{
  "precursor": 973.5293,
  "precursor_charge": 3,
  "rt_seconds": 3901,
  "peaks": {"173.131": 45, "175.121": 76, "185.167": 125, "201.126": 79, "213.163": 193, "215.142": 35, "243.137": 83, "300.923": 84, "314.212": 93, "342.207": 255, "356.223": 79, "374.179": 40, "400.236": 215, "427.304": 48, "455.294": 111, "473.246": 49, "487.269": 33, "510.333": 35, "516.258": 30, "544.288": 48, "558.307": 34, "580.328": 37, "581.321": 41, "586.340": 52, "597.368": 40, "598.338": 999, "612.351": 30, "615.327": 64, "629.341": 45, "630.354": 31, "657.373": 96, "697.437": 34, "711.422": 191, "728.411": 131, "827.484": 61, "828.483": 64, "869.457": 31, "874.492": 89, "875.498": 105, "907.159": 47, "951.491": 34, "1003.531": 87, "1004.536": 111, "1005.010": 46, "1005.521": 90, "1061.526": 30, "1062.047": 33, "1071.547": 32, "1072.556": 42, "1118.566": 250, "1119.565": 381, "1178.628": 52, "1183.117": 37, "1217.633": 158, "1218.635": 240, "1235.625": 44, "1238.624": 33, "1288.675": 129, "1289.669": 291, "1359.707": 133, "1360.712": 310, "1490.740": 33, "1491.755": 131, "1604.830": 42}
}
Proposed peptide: TVLIQELIHNIAEEHGGISVFTGVGER
How sure: 90%
Next best: n/a
Mods: none
Monoisotopic mass: 2917.5298 Da
Mass error: +12.4 ppm
Intensity explained: 9%
Bonds covered: 7 of 26
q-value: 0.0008
Taxon: Carnobacterium maltaromaticum
Measured neutral mass: 2917.566 Da
Residues the ladder does not order: T1-V2, Q5-I8, H9-H15, G16-I18, S19-E26
Annotated peaks:
ion	m/z
y25^2	1359.707
b3	314.212
b2	201.126
y1	175.121
y12	1178.628
b4	427.304
y19^2	1005.010
a2	173.131
y9	951.491
Probable second peptide in the scan: VLELMAAVDEYIPTPQR [z=2] - b2 213.163, b3 342.207, y3 400.236, b4 455.294, y5 598.338, b6 657.373, y6 711.422, b7 728.411, b8 827.484, y7 874.492, y8 1003.531, b10 1071.547, y9 1118.566, y10 1217.633, y11 1288.675, y13 1490.740

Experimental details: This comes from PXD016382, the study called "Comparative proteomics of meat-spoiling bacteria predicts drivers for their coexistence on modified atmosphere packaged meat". Protein digestion was performed with trypsin. Measured on Q Exactive HF-X (HCD).